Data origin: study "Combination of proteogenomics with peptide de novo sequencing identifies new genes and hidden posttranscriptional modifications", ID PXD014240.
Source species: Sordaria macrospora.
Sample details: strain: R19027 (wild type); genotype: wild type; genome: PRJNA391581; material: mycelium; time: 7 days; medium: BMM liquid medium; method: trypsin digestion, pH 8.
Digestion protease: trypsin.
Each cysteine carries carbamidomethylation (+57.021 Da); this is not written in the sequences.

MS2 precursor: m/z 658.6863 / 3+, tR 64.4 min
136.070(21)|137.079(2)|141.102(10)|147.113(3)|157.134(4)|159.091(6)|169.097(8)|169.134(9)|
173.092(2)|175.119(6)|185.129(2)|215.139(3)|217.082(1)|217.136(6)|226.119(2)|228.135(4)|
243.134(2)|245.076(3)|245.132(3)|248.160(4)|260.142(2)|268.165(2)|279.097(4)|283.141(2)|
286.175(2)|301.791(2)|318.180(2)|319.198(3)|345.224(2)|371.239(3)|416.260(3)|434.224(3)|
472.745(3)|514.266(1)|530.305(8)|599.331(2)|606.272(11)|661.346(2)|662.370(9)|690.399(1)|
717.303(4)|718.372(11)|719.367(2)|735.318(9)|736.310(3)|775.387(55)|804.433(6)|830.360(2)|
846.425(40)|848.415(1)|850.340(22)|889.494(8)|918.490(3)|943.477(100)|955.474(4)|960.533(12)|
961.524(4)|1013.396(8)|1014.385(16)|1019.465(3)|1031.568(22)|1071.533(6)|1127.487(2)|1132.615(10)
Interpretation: MKIGFINVGAPAGGMNAAVR [firm]
Molecular formula: C86H144N26O23S2; Monoisotopic mass: 1973.0339 Da; Explained intensity: 58%; Bonds covered: 13 of 19; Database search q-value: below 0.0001; Protein's organism: Sordaria macrospora; Order taken from the database: M1-K2, I3-I6, N7-V8, A18-V19
Ion assignments: 141.102 is int AP-CO | 169.097 is int AP | 175.119 is y1 | 226.119 is int GAP | 228.135 is int IN | 260.142 is b2 | 283.141 is int PAGG | 318.180 is int IGF | 345.224 is y3 | 416.260 is y4 | 530.305 is y5 | 661.346 is y6 | 690.399 is b6 | 718.372 is y7 | 775.387 is y8 | 846.425 is y9 | 943.477 is y10 | 960.533 is b9 | 1031.568 is b10 | 1071.533 is y12
Likely interfering peptide: LMATEDWLYDEGDDATK [z=3] - 147.113 is y1 | 245.132 is b2 | 248.160 is y2 | 319.198 is y3 | 434.224 is y4 | 606.272 is y6 | 735.318 is y7 | 850.340 is y8